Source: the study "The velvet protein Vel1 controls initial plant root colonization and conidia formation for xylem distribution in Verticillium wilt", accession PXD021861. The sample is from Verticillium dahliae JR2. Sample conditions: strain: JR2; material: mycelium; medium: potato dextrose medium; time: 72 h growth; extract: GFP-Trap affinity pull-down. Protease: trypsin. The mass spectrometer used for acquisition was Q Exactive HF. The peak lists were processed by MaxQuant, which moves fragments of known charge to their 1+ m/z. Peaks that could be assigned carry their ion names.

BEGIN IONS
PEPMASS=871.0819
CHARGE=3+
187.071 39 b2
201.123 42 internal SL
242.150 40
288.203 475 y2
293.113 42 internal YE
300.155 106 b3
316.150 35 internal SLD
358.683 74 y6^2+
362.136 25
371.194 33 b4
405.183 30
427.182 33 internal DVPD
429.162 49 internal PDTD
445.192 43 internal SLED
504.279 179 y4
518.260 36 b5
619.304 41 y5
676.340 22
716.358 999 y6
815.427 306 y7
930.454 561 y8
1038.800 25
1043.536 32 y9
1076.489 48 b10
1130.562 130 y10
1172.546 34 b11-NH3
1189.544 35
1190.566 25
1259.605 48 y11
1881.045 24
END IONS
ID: GEIAFNSLEDLYESLDVPDTDIR
Conf.: 99%
Molecular formula: C114H175N27O43 | Calculated mass: 2610.2337 Da | Intensity explained: 94% | Bond coverage: 14 of 22 | Protein: Endocytosis protein 3 (BJF96_g2368, A0A2J8E634) | Residues: 154-176 | Protein's organism: Verticillium dahliae | Measured neutral mass: 2610.224 Da | Order taken from the database: G1-E2, N6-D10, L11-Y12, T20-D21, I22-R23